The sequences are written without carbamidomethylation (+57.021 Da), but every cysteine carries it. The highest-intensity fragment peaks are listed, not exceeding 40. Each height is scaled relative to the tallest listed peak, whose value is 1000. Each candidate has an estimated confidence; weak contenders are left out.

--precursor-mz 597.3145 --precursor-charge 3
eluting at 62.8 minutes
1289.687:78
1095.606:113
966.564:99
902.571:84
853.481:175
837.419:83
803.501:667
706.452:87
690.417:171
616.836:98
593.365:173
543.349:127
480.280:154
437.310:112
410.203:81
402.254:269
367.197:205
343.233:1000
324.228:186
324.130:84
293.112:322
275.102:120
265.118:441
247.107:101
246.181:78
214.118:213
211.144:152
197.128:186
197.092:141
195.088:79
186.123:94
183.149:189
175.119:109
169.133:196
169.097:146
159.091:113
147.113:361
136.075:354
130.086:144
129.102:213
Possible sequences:
1. VNTWGHEIYFSIPVK [confident]
Formula: C86H124N20O22; Theoretical neutral mass: 1788.9199 Da; Precursor mass error: +1.0 ppm; Matched intensity: 58%; Observed mass: 1788.922 Da; Residues the ladder does not order: V1-N2, T3-W4, S11-I12
Assignments: 129.102 -> y1-H2O, 130.086 -> y1-NH3, 136.075 -> Y immonium, 147.113 -> y1, 159.091 -> W immonium, 169.133 -> int PV-CO, 183.149 -> int IP-CO, 186.123 -> a2, 195.088 -> int GH, 197.092 -> b2-NH3, 197.128 -> int PV, 211.144 -> int IP, 214.118 -> b2, 246.181 -> y2, 324.130 -> int GHE, 343.233 -> y3, 543.349 -> y5, 616.836 -> y10^2, 690.417 -> y6, 837.419 -> y14-NH3^2, 853.481 -> y7, 966.564 -> y8, 1095.606 -> y9, 1289.687 -> y11
Likely also present: EYVPLLIYGK/2 at m/z 597.84, with 293.112 -> b2, 367.197 -> y3, 480.280 -> y4, 593.365 -> y5, 706.452 -> y6, 803.501 -> y7, 902.571 -> y8

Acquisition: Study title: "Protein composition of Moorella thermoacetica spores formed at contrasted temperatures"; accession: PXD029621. organism=Moorella thermoacetica ATCC 39073. Sample conditions: strain: ATCC 39073; material: spores; treatment: sporulation at 55 °C; medium: meat liver agar; extract: total spore protein extract. The protein sample was treated with trypsin for digestion. The instrument was Exactive Plus, and the fragmentation method was HCD.